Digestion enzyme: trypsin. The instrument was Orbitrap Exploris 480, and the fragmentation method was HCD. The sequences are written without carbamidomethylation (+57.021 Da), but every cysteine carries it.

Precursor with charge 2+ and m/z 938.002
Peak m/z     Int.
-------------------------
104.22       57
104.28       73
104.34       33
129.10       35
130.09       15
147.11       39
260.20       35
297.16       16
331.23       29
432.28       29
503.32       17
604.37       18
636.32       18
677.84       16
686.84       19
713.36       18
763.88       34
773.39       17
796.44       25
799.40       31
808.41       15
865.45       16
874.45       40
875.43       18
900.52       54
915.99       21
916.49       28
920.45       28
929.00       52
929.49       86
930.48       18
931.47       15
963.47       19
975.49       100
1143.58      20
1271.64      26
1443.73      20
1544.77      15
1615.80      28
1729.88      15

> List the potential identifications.
APDRGYTLTPAQTATALK
ID confidence: 99%
Also possible: none in contention

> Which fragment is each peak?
{"y1-H2O+": 129.10, "y1-NH3+": 130.09, "y1+": 147.11, "y2+": 260.20, "int(PAQ)": 297.16, "y3+": 331.23, "y4+": 432.28, "y5+": 503.32, "y6+": 604.37, "b12++": 636.32, "b13-H2O++": 677.84, "b13++": 686.84, "b14-H2O++": 713.36, "b15-H2O++": 763.88, "y15++": 796.44, "b16-H2O++": 799.40, "b16++": 808.41, "b8+": 874.45, "y9+": 900.52, "p-H2O++": 929.00, "p-NH3++": 929.49, "b9+": 975.49, "b11+": 1143.58, "b12+": 1271.64, "b14+": 1443.73, "b15+": 1544.77, "b16+": 1615.80}

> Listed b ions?
b8, b9, b11, b12, b13, b14, b15 and b16.